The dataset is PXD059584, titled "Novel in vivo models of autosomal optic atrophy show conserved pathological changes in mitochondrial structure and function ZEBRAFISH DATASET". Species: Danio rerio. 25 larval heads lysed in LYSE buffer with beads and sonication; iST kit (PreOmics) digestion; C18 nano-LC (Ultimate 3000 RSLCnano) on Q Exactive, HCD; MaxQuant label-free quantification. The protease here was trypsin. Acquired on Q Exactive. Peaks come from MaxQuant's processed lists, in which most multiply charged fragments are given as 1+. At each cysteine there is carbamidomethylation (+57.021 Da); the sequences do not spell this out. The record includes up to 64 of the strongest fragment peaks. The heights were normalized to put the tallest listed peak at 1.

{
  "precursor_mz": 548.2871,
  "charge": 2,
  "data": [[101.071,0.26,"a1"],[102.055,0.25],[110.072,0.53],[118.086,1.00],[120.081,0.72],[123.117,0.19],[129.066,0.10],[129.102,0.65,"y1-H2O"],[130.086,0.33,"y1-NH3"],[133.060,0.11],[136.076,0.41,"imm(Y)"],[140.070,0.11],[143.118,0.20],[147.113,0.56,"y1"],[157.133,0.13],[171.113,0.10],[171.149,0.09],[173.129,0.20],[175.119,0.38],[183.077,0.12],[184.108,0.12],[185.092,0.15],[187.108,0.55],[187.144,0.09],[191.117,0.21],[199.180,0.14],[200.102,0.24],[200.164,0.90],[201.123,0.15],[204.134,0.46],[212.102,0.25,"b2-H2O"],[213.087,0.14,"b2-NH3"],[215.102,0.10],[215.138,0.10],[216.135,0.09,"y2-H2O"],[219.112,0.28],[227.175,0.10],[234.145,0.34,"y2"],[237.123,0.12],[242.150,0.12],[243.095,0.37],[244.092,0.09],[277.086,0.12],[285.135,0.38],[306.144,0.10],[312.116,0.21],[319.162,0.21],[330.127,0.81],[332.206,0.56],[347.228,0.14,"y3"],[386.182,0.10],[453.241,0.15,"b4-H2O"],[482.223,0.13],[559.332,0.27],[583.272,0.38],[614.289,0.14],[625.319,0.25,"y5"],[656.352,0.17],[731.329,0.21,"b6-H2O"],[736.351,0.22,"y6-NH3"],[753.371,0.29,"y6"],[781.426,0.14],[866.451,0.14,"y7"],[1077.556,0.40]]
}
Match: QTLQYDLSK (very high, 99%)
PTMs: none; Elemental formula: C48H78N12O17; Calculated monoisotopic mass: 1094.5608 Da; Cleavages seen: 6 of 8; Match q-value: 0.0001; From protein: Lecithin retinol acyltransferase b, tandem duplicate 2 precursor (lratb.2, B3DHX4); Protein positions: 25-33; Observed mass: 1094.560 Da; Order not fixed by the main ion series: Q1-T2, Y5-D6